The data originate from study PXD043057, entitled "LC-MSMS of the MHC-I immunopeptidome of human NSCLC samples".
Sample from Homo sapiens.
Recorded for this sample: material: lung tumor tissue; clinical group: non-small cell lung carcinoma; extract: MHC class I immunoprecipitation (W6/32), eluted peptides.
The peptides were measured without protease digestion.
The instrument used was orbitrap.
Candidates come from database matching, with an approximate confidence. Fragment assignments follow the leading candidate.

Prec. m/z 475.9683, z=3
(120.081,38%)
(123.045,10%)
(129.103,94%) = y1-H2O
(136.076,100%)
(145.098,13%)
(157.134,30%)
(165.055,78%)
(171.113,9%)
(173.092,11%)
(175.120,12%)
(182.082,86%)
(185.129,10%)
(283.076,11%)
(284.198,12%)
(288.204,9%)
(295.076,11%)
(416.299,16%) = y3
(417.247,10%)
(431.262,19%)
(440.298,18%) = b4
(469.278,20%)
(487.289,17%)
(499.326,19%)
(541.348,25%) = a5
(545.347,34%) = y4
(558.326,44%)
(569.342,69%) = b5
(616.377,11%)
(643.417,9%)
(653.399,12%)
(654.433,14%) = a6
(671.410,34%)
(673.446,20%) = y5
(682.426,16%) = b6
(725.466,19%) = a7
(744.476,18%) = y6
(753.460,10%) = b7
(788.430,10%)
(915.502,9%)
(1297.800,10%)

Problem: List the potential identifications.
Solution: RLIGELAKEIRK, probability 0.99

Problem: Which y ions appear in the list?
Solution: y3, y4, y5 and y6.